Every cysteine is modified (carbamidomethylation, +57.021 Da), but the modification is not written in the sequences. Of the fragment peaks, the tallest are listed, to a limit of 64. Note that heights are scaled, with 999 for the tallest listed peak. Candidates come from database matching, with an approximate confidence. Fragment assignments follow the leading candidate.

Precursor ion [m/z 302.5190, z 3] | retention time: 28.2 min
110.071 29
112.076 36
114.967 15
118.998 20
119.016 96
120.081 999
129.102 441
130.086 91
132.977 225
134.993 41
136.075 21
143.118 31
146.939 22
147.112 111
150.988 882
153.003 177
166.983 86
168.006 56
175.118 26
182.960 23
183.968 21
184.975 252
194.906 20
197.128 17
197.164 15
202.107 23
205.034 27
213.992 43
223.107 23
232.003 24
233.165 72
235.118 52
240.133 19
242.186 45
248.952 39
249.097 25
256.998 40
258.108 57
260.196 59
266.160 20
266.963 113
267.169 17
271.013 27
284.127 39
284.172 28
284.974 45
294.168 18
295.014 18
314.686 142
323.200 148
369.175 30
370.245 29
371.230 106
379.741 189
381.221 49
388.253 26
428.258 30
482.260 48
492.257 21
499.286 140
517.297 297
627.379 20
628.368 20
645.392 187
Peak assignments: y(1) (147.112) | y(2) (260.196) | y(3) (388.253) | y(4) (517.297) | y(5) (645.392) | y(5)^2 (323.200) | y(6)^2 (379.741) | y(1)-H2O (129.102) | y(1)-NH3 (130.086) | y(2)-H2O (242.186) | y(3)-H2O (370.245) | y(3)-NH3 (371.230) | y(4)-H2O (499.286) | y(5)-H2O (627.379) | y(5)-NH3 (628.368) | y(5)-NH3^2 (314.686) | a(2) (233.165) | internal EQ (258.108) | immonium F (120.081)
Top hit: FLKEQIK
Probability correct: 0.99
Modifications: none | Monoisotopic mass: 904.5382 Da | Matched intensity: 52% | Bonds covered: 6 of 6 | Protein match: Lupus La protein (SSB, P05455) | Location: 35-41 | Protein's organism: Homo sapiens | Neutral mass: 904.535 Da

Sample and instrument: In terms of species, the sample is from Homo sapiens. Digested with trypsin. Method used for fragmentation: HCD.